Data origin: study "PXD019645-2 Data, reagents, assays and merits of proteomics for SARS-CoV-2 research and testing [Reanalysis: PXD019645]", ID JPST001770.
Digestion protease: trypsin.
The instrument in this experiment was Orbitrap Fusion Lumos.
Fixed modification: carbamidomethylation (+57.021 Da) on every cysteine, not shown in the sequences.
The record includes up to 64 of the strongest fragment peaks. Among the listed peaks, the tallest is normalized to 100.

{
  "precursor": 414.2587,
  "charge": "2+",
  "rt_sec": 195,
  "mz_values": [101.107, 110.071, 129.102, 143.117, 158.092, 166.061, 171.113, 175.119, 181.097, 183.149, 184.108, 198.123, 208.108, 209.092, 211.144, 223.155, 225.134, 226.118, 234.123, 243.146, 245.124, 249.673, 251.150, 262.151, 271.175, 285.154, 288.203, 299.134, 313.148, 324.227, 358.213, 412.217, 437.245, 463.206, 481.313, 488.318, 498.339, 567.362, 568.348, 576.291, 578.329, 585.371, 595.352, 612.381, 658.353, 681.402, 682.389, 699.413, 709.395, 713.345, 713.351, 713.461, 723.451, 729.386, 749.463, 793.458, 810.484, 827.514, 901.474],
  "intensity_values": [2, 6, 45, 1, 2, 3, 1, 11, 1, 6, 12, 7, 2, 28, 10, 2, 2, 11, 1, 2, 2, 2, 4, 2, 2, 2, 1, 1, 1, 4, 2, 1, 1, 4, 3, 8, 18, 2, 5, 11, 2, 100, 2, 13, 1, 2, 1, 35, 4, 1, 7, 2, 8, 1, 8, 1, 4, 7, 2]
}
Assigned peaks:
- 175.119: y(1) +R
- 288.203: y(2) +I
- 498.339: y(4) +PI
- 249.673: y(4)++
- 612.381: y(5) +N
- 699.413: y(6) +S
- 158.092: y(1)-NH3
- 271.175: y(2)-NH3
- 481.313: y(4)-NH3
- 595.352: y(5)-NH3
- 681.402: y(6)-H2O
- 682.389: y(6)-NH3
- 198.123: b(2)-H2O
- 313.148: b(3)-NH3
- 101.107: a(1)
- 827.514: parent
- 299.134: int SNP
- 324.227: int PII
- 412.217: int SNPI
Leading candidate: KSNPIIR, probability 0.99
Formula: C36H66N12O10; Theoretical neutral mass: 826.5025 Da; Mass error: +0.4 ppm; Share of listed intensity explained: 26%; Bond coverage: 5 of 6; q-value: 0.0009; Precursor neutral mass: 826.503 Da; Residues whose order the peaks leave open: P4-I5